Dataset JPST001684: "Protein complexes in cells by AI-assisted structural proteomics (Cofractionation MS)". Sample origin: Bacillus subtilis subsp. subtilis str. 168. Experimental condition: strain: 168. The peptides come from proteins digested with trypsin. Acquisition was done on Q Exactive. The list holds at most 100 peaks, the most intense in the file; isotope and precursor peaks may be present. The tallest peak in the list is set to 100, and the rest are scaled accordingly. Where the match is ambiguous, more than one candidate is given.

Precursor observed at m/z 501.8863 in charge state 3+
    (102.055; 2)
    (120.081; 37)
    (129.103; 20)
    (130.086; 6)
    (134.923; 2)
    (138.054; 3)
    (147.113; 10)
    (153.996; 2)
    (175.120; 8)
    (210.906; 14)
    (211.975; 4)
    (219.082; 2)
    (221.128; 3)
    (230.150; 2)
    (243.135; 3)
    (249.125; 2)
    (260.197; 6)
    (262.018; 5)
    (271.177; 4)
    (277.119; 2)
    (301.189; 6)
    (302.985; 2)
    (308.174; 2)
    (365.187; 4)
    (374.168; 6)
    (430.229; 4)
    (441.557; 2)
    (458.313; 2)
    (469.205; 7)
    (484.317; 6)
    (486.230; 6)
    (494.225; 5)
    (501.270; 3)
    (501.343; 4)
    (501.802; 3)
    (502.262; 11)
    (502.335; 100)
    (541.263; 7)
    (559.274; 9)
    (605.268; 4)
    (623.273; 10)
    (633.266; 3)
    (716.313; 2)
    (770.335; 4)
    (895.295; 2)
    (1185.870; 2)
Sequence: KNENM(ox)TFEEAM(ox)K
Confidence: almost certain, 99%
Elemental formula: C61H98N16O24S2; Calculated mass: 1502.6381 Da; Explained intensity: 43%; Backbone bonds with an ion: 7 of 11; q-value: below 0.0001; Protein: Exodeoxyribonuclease 7 small subunit (xseB, P54522); Protein positions: 6-17; Organism: Bacillus subtilis; Order not fixed by the main ion series: K1-N4, A10-M11
Interpreted peaks: imm(E) (102.055); imm(F) (120.081); y1-H2O (129.103); y1-NH3 (130.086); y1 (147.113); int(AM(ox)) (219.082); int(TF-CO) (221.128); y2-CH4SO (230.150); int(TF) (249.125); y2-NH3 (277.119); y3-CH4SO (301.189); y3 (365.187); y4-CH4SO (430.229); b4-NH3 (469.205); b4 (486.230); y4 (494.225); y5-CH4SO (559.274); y5-H2O (605.268); y5 (623.273); b5 (633.266); b6-H2O (716.313); y6 (770.335)